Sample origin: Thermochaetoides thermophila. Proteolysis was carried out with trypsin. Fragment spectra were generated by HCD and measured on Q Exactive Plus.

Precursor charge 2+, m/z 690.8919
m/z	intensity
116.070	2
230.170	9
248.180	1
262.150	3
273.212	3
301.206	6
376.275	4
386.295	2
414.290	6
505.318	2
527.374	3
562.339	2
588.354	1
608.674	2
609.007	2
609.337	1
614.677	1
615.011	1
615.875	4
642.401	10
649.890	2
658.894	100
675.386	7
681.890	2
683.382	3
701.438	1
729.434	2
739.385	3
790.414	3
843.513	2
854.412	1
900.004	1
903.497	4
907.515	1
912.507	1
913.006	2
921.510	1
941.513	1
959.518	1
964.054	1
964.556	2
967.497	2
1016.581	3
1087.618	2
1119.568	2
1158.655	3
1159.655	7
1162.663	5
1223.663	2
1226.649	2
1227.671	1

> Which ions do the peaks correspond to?
376.275 -> y1 +K(+229.16); 505.318 -> y2 +E; 739.385 -> y4 +SM(+15.99); 854.412 -> y5 +D; 967.497 -> y6 +L; 301.206 -> b1 +(+229.16)-A; 414.290 -> b2 +I; 527.374 -> b3 +L; 642.401 -> b4 +D; 729.434 -> b5 +S; 588.354 -> y3-CH4SO; 675.386 -> y4-CH4SO; 790.414 -> y5-CH4SO; 903.497 -> y6-CH4SO; 1016.581 -> y7-CH4SO; 941.513 -> b7-CH4SO; 273.212 -> a1; 386.295 -> a2; 701.438 -> a5; 658.894 -> prec-CH4SO^2; 681.890 -> prec-H2O^2; 230.170 -> intact tag

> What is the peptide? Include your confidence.
(+229.16)-AILDSM(+15.99)EK(+229.16) (confidence 99%)

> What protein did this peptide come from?
Isocitrate dehydrogenase [NAD] subunit 1, mitochondrial (CTHT_0055800, G0SC38, Chaetomium thermophilum), residues 384 to 391.

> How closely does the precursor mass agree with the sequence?
The calculated value is m/z 690.8941, and the resulting error is -3.1 ppm.